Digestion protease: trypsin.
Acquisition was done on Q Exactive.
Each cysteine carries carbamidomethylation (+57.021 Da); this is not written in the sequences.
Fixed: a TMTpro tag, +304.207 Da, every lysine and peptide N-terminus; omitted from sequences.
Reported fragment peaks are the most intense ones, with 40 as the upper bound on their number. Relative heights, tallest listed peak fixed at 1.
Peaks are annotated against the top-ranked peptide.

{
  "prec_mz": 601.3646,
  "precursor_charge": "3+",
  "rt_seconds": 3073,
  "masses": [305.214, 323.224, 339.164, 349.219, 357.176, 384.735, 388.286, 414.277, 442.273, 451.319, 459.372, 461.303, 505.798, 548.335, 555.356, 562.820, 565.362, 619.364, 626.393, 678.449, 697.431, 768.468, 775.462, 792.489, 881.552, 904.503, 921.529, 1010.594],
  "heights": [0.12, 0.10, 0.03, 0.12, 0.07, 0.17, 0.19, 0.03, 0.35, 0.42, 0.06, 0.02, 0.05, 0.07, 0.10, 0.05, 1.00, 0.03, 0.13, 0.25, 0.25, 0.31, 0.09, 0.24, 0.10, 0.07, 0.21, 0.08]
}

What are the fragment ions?
565.362 y2+, 451.319 y1+, 442.273 b1+, 768.468 b5+, 678.449 y3+, 697.431 b4+, 792.489 y4+, 921.529 y5+, 384.735 b5++, 626.393 b3+, 305.214 whole tag, 349.219 b4++, 881.552 b6+, 555.356 b2+, 775.462 y4-NH3+, 1010.594 b7+, 357.176 int LEN, 904.503 y5-NH3+, 548.335 y2-NH3+, 505.798 b7++, 562.820 b8++, 339.164 int LEN-H2O, 414.277 a1+, 619.364 b9++

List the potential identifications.
HLAAALENLNK
Estimated confidence: firm